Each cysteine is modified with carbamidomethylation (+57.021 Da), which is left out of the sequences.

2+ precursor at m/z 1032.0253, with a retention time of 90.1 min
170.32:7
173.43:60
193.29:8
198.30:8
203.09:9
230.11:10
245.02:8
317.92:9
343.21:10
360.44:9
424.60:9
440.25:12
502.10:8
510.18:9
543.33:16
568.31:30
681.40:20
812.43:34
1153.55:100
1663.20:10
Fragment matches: 1153.55 = y11, 812.43 = y8, 568.31 = int(PLTQQ), 681.40 = int(PLTQQI), 543.33 = y5, 440.25 = b4, 230.11 = b2, 343.21 = y3
Best candidate: TQPLTQQIPEDGPDSLPAR
Probability: 90%
PTMs: none
Elemental formula: C88H143N25O32
Precursor error: +1.4 ppm
Cleavages seen: 6 of 18
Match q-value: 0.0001
Taxon: Mus musculus
Precursor neutral mass: 2062.036 Da

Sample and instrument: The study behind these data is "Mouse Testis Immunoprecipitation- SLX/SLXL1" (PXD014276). Sample organism: Mus musculus. The sample: material: testis lysate; treatment: SLX/SLXL1 antibody immunoprecipitation. Digested with trypsin. Note that fragmentation was by HCD.